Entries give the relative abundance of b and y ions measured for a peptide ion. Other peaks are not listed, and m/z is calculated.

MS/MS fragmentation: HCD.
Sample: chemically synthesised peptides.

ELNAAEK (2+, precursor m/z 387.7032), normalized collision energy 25
-----
147.113 : 0.31 = y1+;
243.134 : 0.04 = b2+;
266.640 : 0.14 = y5++;
276.155 : 0.34 = y2+;
347.193 : 0.61 = y3+;
418.230 : 0.52 = y4+;
532.273 : 1.00 = y5+;
645.357 : 0.04 = y6+
-----

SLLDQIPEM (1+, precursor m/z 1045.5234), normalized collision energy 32
-----
150.058 : 0.02 = y1+;
201.123 : 0.69 = b2+;
279.101 : 0.09 = y2+;
314.207 : 0.51 = b3+;
376.154 : 1.00 = y3+;
429.234 : 0.57 = b4+;
489.238 : 0.16 = y4+;
557.293 : 0.69 = b5+;
670.377 : 0.35 = b6+
-----

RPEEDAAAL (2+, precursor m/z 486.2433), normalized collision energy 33
-----
132.102 : 0.45 = y1+;
203.139 : 0.29 = y2+;
254.161 : 0.05 = b2+;
349.659 : 0.05 = b6++;
383.204 : 0.02 = b3+;
385.177 : 0.02 = b7++;
512.246 : 0.02 = b4+;
627.273 : 0.25 = b5+;
698.310 : 0.55 = b6+;
769.348 : 1.00 = b7+;
840.385 : 0.55 = b8+
-----

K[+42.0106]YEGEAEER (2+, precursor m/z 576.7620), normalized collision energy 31
-----
175.119 : 0.07 = y1+;
304.162 : 0.13 = y2+;
317.146 : 0.03 = y5++;
334.176 : 0.21 = b2+;
433.204 : 0.03 = y3+;
463.219 : 0.13 = b3+;
504.241 : 0.14 = y4+;
633.284 : 0.05 = y5+;
649.283 : 0.01 = b5+;
690.305 : 0.52 = y6+;
819.348 : 1.00 = y7+;
982.411 : 0.40 = y8+
-----

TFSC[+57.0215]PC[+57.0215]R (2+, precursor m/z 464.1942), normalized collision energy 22
-----
249.123 : 0.29 = b2+;
336.155 : 0.03 = b3+;
340.136 : 0.05 = y5++;
413.670 : 0.07 = y6++;
432.202 : 0.20 = y3+;
496.186 : 0.01 = b4+;
592.233 : 0.12 = y4+;
593.239 : 0.02 = b5+;
679.265 : 1.00 = y5+;
826.333 : 0.02 = y6+
-----

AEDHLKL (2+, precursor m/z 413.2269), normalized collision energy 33
-----
132.102 : 0.66 = y1+;
201.087 : 0.64 = b2+;
255.674 : 0.16 = y4++;
260.197 : 0.72 = y2+;
313.187 : 0.22 = y5++;
316.114 : 0.07 = b3+;
347.680 : 0.06 = b6++;
373.281 : 0.33 = y3+;
377.708 : 0.13 = y6++;
453.173 : 1.00 = b4+;
510.340 : 0.40 = y4+;
566.257 : 0.52 = b5+;
625.367 : 0.51 = y5+;
694.352 : 0.14 = b6+;
754.409 : 0.27 = y6+
-----

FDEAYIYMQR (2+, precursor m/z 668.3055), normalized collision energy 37
-----
175.119 : 0.72 = y1+;
263.103 : 1.00 = b2+;
392.145 : 0.25 = b3+;
434.218 : 0.23 = y3+;
463.182 : 0.13 = b4+;
597.281 : 0.89 = y4+;
710.365 : 0.75 = y5+;
873.429 : 0.87 = y6+;
944.466 : 0.48 = y7+;
1073.508 : 0.37 = y8+;
1188.535 : 0.28 = y9+
-----

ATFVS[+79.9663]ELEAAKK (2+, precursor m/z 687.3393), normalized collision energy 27
-----
147.113 : 0.72 = y1+;
173.092 : 0.35 = b2+;
275.208 : 0.27 = y2+;
320.160 : 0.34 = b3+;
346.245 : 0.21 = y3+;
417.282 : 0.39 = y4+;
419.229 : 0.20 = b4+;
527.763 : 0.08 = y9++;
546.325 : 0.35 = y5+;
601.297 : 0.96 = y10++;
651.821 : 0.40 = y11++;
659.409 : 0.39 = y6+;
788.451 : 0.31 = y7+;
955.450 : 1.00 = y8+;
1028.434 : 0.09 = b9+;
1054.518 : 0.28 = y9+;
1201.586 : 0.21 = y10+
-----

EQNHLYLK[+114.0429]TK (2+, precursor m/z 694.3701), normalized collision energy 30
-----
147.113 : 0.31 = y1+;
248.160 : 0.50 = y2+;
258.108 : 0.17 = b2+;
372.151 : 0.06 = b3+;
490.298 : 0.53 = y3+;
508.798 : 0.21 = y7++;
509.210 : 0.30 = b4+;
565.819 : 0.36 = y8++;
603.382 : 0.39 = y4+;
622.294 : 0.38 = b5+;
629.849 : 0.13 = y9++;
766.446 : 1.00 = y5+;
785.358 : 0.24 = b6+;
879.530 : 0.74 = y6+;
898.442 : 0.26 = b7+;
1016.589 : 0.40 = y7+;
1130.632 : 0.29 = y8+;
1140.580 : 0.10 = b8+
-----

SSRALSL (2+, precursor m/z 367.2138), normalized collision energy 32
-----
132.102 : 1.00 = y1+;
175.071 : 0.05 = b2+;
201.608 : 0.02 = b4++;
219.134 : 0.55 = y2+;
258.150 : 0.01 = b5++;
301.666 : 0.03 = b6++;
331.172 : 0.47 = b3+;
332.218 : 0.04 = y3+;
402.210 : 0.66 = b4+;
515.294 : 0.86 = b5+;
559.356 : 0.12 = y5+;
602.326 : 0.64 = b6+;
646.388 : 0.12 = y6+
-----

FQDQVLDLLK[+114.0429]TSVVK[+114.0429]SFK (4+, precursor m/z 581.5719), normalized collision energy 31
-----
147.113 : 0.13 = y1+;
276.134 : 0.32 = b2+;
294.181 : 0.13 = y2+;
312.179 : 0.03 = y4++;
361.713 : 0.16 = y5++;
381.213 : 0.38 = y3+;
391.161 : 0.15 = b3+;
411.248 : 0.07 = y6++;
454.764 : 0.02 = y7++;
455.601 : 0.04 = y10+++;
493.296 : 0.04 = y11+++;
505.287 : 0.07 = y8++;
519.220 : 0.67 = b4+;
569.333 : 0.08 = y13+++;
618.288 : 1.00 = b5+;
623.351 : 0.69 = y4+;
626.356 : 0.89 = y9++;
682.898 : 0.78 = y10++;
722.420 : 0.67 = y5+;
731.372 : 0.10 = b6+;
739.440 : 0.35 = y11++;
796.954 : 0.79 = y12++;
821.488 : 0.22 = y6+;
846.399 : 0.31 = b7+;
853.496 : 0.27 = y13++;
903.030 : 0.04 = y14++;
908.520 : 0.34 = y7+;
959.483 : 0.11 = b8+;
1009.568 : 0.58 = y8+;
1072.567 : 0.06 = b9+;
1251.706 : 0.13 = y9+
-----

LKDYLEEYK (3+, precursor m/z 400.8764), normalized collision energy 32
-----
147.113 : 0.66 = y1+;
242.186 : 0.13 = b2+;
310.176 : 1.00 = y2+;
357.213 : 0.26 = b3+;
439.219 : 0.15 = y3+;
520.277 : 0.28 = b4+;
544.269 : 0.04 = y8++;
568.261 : 0.51 = y4+;
633.361 : 0.05 = b5+;
681.345 : 0.07 = y5+;
844.409 : 0.03 = y6+;
959.436 : 0.05 = y7+
-----

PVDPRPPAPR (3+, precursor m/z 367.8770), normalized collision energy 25
-----
197.128 : 0.03 = b2+;
312.155 : 0.17 = b3+;
395.738 : 1.00 = y7++;
453.251 : 0.01 = y8++;
502.785 : 0.03 = y9++;
537.314 : 0.07 = y5+
-----